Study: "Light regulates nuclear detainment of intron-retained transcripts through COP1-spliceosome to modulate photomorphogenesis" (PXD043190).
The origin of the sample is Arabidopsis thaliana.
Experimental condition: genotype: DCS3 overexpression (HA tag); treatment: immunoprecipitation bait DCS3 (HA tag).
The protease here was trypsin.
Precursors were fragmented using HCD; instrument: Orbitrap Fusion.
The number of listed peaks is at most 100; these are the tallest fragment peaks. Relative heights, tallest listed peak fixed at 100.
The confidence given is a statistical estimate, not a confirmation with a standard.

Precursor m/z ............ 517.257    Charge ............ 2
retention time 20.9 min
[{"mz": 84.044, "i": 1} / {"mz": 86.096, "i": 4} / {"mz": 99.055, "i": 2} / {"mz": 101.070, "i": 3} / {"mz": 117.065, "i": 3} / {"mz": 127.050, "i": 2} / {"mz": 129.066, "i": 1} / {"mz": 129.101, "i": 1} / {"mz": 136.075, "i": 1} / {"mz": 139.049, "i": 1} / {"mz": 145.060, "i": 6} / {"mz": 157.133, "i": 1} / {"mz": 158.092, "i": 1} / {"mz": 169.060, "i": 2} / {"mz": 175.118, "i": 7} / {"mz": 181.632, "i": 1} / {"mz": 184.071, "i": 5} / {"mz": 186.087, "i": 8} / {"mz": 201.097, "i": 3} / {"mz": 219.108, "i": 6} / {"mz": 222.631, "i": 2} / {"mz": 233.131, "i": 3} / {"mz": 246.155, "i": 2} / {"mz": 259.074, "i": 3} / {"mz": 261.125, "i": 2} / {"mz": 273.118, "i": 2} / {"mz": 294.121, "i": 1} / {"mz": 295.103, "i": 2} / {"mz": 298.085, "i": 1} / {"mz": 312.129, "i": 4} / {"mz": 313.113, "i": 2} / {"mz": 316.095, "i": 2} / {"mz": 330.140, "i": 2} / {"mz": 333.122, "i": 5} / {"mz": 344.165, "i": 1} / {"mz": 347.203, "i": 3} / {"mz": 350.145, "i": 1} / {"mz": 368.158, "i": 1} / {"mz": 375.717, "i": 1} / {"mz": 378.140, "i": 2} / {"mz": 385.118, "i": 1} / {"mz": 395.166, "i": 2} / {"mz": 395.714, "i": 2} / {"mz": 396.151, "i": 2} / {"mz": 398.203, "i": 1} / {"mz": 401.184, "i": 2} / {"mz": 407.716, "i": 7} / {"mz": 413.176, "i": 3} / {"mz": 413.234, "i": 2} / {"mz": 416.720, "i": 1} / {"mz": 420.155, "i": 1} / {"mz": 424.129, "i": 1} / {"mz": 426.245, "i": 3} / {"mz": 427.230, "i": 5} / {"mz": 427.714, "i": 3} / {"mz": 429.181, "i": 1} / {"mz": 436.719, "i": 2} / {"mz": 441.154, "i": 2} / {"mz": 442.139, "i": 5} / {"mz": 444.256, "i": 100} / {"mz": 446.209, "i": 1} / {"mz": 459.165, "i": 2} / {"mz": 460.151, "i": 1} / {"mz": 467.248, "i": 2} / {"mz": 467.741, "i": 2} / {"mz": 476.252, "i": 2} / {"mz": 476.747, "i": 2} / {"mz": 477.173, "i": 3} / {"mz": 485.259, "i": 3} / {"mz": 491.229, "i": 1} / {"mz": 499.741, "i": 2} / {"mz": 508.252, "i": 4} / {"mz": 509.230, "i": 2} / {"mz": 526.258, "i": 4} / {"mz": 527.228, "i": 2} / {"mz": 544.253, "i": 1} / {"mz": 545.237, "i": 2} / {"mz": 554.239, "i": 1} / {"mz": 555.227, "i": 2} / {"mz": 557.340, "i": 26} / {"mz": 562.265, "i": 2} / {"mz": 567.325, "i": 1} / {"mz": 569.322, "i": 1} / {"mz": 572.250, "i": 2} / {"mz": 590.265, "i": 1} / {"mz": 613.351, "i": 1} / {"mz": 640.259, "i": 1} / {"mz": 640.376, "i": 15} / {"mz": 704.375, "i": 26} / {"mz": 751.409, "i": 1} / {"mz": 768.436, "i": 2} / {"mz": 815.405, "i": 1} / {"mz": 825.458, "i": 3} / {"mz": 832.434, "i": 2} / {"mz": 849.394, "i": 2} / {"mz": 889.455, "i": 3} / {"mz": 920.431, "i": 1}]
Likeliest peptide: GSGQM[+15.9949]IPTAR 0.99
Elemental formula: C41H72N14O15S
Theoretical neutral mass: 1032.5022 Da
Intensity explained: 75%
Backbone bonds with an ion: 8 of 9
Neutral mass: 1032.499 Da
Residues whose order the peaks leave open: G1-S2
Annotation: 175.118 is y1, 246.155 is y2, 347.203 is y3, 444.256 is y4, 557.340 is y5, 704.375 is y6, 832.434 is y7, 416.720 is y7 2+, 889.455 is y8, 145.060 is b2, 330.140 is b4, 477.173 is b5, 590.265 is b6, 158.092 is y1-NH3, 426.245 is y4-H2O, 427.230 is y4-NH3, 640.376 is y6-CH4SO, 768.436 is y7-CH4SO, 815.405 is y7-NH3, 407.716 is y7-H2O 2+, 825.458 is y8-CH4SO, 436.719 is y8-NH3 2+, 127.050 is b2-H2O, 184.071 is b3-H2O, 312.129 is b4-H2O, 313.113 is b4-NH3, 413.176 is b5-CH4SO, 459.165 is b5-H2O, 460.151 is b5-NH3, 526.258 is b6-CH4SO, 572.250 is b6-H2O, 117.065 is a2, 562.265 is a6, 485.259 is precursor-CH4SO 2+, 508.252 is precursor-H2O 2+, 186.087 is internal GQ, 233.131 is internal M[+15.9949]I-CO, 261.125 is internal M[+15.9949]I, 273.118 is internal SGQ, 333.122 is internal GQM[+15.9949], 420.155 is internal SGQM[+15.9949], 446.209 is internal GQM[+15.9949]I, 84.044 is immonium Q-NH3, 86.096 is immonium L/I, 101.070 is immonium Q